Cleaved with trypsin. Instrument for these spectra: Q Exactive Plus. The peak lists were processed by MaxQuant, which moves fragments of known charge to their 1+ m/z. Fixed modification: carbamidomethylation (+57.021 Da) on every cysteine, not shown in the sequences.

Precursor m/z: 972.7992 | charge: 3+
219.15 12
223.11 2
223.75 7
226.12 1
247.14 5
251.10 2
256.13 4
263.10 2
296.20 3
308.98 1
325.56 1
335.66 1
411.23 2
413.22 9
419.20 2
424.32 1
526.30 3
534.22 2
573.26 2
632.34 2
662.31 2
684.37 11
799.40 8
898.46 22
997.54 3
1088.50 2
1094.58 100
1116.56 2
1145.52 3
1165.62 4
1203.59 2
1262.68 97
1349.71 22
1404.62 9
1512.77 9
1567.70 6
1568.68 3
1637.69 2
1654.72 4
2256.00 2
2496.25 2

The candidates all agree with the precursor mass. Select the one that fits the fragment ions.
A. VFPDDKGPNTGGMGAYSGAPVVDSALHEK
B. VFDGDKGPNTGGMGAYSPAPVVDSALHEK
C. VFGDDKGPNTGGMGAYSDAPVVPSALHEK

B
How many b and y ions match? 9 for A, 21 for B and 16 for C.

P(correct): 0.99
Annotated peaks:
219.15,a2
247.14,b2
256.13,int(SPA)
263.10,int(FD)
296.20,int(PVV)
411.23,int(PVVD)
413.22,y3
419.20,b4
526.30,y4
534.22,b5
573.26,b12++
662.31,b6
684.37,y6
799.40,y7
898.46,y8
997.54,y9
1088.50,b11
1094.58,y10
1145.52,b12
1165.62,y11
1262.68,y12
1349.71,y13
1404.62,b15
1512.77,y14
1567.70,b16
1637.69,b17-NH3
1654.72,b17